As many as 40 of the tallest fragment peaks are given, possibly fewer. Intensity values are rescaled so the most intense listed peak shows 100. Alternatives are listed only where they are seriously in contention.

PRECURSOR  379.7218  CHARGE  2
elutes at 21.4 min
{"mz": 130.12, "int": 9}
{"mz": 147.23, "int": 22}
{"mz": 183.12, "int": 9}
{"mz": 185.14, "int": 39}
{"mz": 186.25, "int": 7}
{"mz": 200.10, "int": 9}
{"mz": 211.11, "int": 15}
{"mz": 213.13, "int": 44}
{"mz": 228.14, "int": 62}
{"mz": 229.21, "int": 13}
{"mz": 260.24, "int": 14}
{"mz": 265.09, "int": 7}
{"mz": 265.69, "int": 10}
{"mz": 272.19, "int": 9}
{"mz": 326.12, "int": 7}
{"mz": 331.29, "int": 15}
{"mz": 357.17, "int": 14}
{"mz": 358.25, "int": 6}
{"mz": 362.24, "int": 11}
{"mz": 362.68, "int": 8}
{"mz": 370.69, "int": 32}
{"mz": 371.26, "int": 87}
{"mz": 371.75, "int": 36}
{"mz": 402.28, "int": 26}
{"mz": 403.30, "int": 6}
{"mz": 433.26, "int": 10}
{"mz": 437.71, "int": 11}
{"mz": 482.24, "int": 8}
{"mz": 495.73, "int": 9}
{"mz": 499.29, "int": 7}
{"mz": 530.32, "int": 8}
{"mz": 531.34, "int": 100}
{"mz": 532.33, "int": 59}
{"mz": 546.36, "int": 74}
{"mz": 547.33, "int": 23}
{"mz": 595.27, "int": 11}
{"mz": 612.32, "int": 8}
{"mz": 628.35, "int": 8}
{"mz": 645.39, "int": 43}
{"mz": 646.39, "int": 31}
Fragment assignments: 130.12 y1-NH3; 147.23 y1; 200.10 a2; 211.11 b2-NH3; 228.14 b2; 260.24 y2; 331.29 y3; 357.17 b3; 370.69 p-H2O^2; 402.28 y4; 403.30 y4+i; 482.24 b5-NH3; 499.29 b5; 531.34 y5; 595.27 b6-NH3; 612.32 b6; 628.35 y6-NH3; 645.39 y6
Rank 1: LNEAAIK
P(correct): 99%
Modifications: none
Calculated monoisotopic mass: 757.4334 Da
Matched intensity: 44%
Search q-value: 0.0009
Neutral mass: 757.429 Da
Order taken from the database: none

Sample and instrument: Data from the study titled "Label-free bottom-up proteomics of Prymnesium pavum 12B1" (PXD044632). Sample organism: Prymnesium parvum. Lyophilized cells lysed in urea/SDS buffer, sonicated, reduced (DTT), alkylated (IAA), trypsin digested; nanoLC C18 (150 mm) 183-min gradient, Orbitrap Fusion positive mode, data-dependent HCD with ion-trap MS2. Conditions of this sample: strain: 12B1; material: lyophilized cell pellet; extract: tryptic peptides (urea/SDS lysate). Protease for the digest: trypsin. Which instrument and fragmentation? Orbitrap Fusion and CID. Fragment masses are of low resolution, good to about 0.5 m/z.